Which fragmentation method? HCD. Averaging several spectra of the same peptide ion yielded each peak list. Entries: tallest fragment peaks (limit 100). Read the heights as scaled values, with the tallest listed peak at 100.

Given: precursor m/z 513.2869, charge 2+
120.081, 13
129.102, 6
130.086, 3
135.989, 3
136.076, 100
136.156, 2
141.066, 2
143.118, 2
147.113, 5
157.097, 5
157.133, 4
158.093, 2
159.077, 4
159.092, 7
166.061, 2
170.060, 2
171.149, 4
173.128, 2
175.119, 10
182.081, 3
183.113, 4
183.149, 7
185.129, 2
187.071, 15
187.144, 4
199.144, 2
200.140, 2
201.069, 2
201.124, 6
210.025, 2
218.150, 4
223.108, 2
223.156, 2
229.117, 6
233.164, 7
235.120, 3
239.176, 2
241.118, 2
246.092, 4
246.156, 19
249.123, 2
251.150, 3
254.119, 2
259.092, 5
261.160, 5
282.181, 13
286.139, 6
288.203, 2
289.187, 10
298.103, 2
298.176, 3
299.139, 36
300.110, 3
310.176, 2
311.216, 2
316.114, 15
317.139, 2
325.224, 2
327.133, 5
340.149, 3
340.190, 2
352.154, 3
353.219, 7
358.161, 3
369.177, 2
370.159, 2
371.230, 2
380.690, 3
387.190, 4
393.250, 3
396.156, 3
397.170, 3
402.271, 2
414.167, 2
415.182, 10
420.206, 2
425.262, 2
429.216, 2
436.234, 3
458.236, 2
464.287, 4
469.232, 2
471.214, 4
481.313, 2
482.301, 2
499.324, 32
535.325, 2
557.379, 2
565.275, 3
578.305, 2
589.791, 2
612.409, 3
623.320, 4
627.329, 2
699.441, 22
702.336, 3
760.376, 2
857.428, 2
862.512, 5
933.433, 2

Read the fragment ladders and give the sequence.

With a charge of 2+, the precursor at m/z 513.2869 amounts to 1024.559 Da as a neutral molecule.

Reading the y ions from the C-terminus, with water plus a proton (19.018) as the start:
y1 147.113: +128.095 = K
y2 218.150: +71.037 = A
y3 289.187: +71.037 = A
y4 402.271: +113.084 = L/I
y5 499.324: +97.053 = P
y6 612.409: +113.085 = L/I
y7 699.441: +87.032 = S
y8 862.512: +163.071 = Y
Last y ion to whole peptide (MH+): 163.05 = Y

b series, reading in from the N-terminus, initial value a proton (1.007):
b2 327.133: +326.126 = perhaps Y + Y
b3 414.167: +87.034 = S

Matched peptide: YYSLPLAAK. Calculated mass: 1024.559 Da. Telling L from I takes more than these masses.

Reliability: secure
Assignments:
- y(1), 147.113
- y(2), 218.150
- y(3), 289.187
- y(4), 402.271
- y(5), 499.324
- y(6), 612.409
- y(7), 699.441
- y(8), 862.512
- b(2), 327.133
- b(3), 414.167
- y(1)-H2O, 129.102
- y(1)-NH3, 130.086
- y(2)-H2O, 200.140
- y(2)-NH3, 201.124
- y(5)-NH3, 482.301
- b(3)-H2O, 396.156
- a(2), 299.139
- internal-LA-CO, 157.133
- internal-LA, 185.129
- internal-PLA, 282.181
- internal-SLP, 298.176
- internal-PLAA, 353.219
- immonium Y, 136.076